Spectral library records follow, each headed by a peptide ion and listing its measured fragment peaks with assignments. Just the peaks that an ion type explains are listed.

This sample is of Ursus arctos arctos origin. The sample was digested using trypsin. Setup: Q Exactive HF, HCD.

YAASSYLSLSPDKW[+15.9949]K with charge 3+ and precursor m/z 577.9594
136.076 (int. 10000) imm(Y);
207.113 (int. 4124) a2+;
976.511 (int. 2974) y8+;
689.363 (int. 2380) y5+;
776.394 (int. 2312) y6+;
235.108 (int. 1796) b2+;
1089.596 (int. 1307) y9+;
341.182 (int. 1038) PDK internal;
889.476 (int. 1023) y7+;
477.284 (int. 936) y3+;
129.103 (int. 850) y1-H2O+;
349.188 (int. 716) y2+;
223.109 (int. 605) SY-CO internal;
320.125 (int. 532) SSY-H2O internal;
251.102 (int. 502) SY internal;
428.215 (int. 498) SPDK internal;
331.176 (int. 494) y2-H2O+;
749.385 (int. 451) y13++;
543.255 (int. 440) PDKW[+15.9949] internal;
201.125 (int. 406) LS internal;
147.112 (int. 384) y1+;
173.128 (int. 359) LS-CO internal;
338.136 (int. 314) SSY internal;
784.904 (int. 292) y14++;
130.087 (int. 288) y1-NH3+;
159.077 (int. 280) AS internal;
1252.671 (int. 277) y10+;
713.866 (int. 255) y12++;
545.300 (int. 255) y9++;
758.390 (int. 253) y6-H2O+;
671.349 (int. 248) y5-H2O+;
306.148 (int. 248) b3+;
626.836 (int. 245) y10++;
346.177 (int. 238) SYL-H2O internal;
364.189 (int. 227) SYL internal;
409.174 (int. 220) ASSY internal;
592.309 (int. 214) y4+;
670.353 (int. 213) y11++;
1071.589 (int. 213) y9-H2O+;
462.199 (int. 204) b5-H2O+;
388.703 (int. 195) y6++
P(correct): 90%

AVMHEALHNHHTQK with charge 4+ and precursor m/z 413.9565
143.118 (int. 10000) a2+;
129.102 (int. 5781) y1-H2O+;
269.107 (int. 4358) MH internal;
451.226 (int. 4282) y7++;
130.086 (int. 2598) y1-NH3+;
147.113 (int. 2220) y1+;
513.287 (int. 2122) y4+;
376.219 (int. 1853) y3+;
171.113 (int. 1770) b2+;
676.334 (int. 1768) y11++;
607.807 (int. 1693) y10++;
239.114 (int. 1562) HT internal;
258.144 (int. 1478) y2-NH3+;
267.109 (int. 1364) HE internal;
667.826 (int. 1346) y11-NH3++;
398.150 (int. 1277) MHE internal;
494.907 (int. 1233) y12+++;
599.301 (int. 1179) y10-NH3++;
650.337 (int. 1115) y5+;
241.113 (int. 1007) MH-CO internal;
257.162 (int. 953) y2-H2O+;
598.800 (int. 920) y10-H2O++;
764.372 (int. 864) y6+;
230.113 (int. 831) TQ internal;
534.760 (int. 787) y9-NH3++;
221.103 (int. 780) HT-H2O internal;
445.225 (int. 778) b8++;
543.288 (int. 759) y9++;
469.187 (int. 759) MHEA internal;
639.299 (int. 745) b6+;
252.109 (int. 737) HN internal;
568.253 (int. 719) b5+
P(correct): 99%

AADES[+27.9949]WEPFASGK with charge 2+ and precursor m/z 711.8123
606.325 (int. 10000) y6+;
129.103 (int. 6895) y1-H2O+;
143.082 (int. 2637) b2+;
258.109 (int. 2561) b3+;
115.087 (int. 2502) a2+;
291.167 (int. 2347) y3+;
245.077 (int. 2142) DE internal;
362.204 (int. 2080) y4+;
1036.475 (int. 1676) y9+;
120.081 (int. 1665) imm(F);
735.369 (int. 1611) y7+;
717.358 (int. 1559) y7-H2O+;
921.447 (int. 1460) y8+;
147.113 (int. 1301) y1+;
217.082 (int. 1157) DE-CO internal;
159.092 (int. 1069) imm(W);
204.135 (int. 1049) y2+;
1018.465 (int. 996) y9-H2O+;
316.166 (int. 851) PFA internal;
588.317 (int. 782) y6-H2O+;
360.105 (int. 771) DES[+27.9949] internal;
1280.543 (int. 758) y11+;
130.087 (int. 669) y1-NH3+;
187.071 (int. 665) AD internal;
245.128 (int. 646) PF internal;
1165.516 (int. 646) y10+;
509.273 (int. 632) y5+;
403.199 (int. 612) PFAS internal;
217.134 (int. 433) PF-CO internal;
186.124 (int. 422) y2-H2O+;
359.157 (int. 325) a4+;
102.056 (int. 324) imm(E);
387.153 (int. 323) b4+
P(correct): 90%